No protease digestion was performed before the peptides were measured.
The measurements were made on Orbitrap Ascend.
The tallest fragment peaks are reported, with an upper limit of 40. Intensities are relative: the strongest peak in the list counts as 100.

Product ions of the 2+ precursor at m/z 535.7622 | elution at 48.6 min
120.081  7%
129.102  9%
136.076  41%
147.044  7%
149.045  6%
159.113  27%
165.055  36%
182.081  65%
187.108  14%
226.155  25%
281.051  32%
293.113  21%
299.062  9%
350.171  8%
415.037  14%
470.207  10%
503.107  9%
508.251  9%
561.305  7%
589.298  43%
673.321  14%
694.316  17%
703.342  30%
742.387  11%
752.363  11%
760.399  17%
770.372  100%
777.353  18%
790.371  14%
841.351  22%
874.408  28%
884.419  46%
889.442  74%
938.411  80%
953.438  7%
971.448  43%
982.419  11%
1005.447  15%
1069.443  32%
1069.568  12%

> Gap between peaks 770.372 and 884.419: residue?
The spacing of 114.047 matches asparagine (N), whose residue mass is 114.043.

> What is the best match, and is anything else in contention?
- VSNPKSFEY: 0.99

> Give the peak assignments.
{"imm(F)": 120.081, "imm(Y)": 136.076, "a2": 159.113, "y1": 182.081, "b2": 187.108, "int. PK": 226.155, "y2-H2O": 293.113, "int. PKSFE": 589.298, "y5": 673.321, "b7-H2O": 742.387, "y6-H2O": 752.363, "b7": 760.399, "y6": 770.372, "y7": 884.419, "b8": 889.442, "y8-H2O": 953.438, "y8": 971.448}
Another precursor seems to contribute: MPM[Oxidation]ADGREF, charge 2, m/z 535.23; its peaks: y4 508.251, y6 694.316, y7 841.351, y8 938.411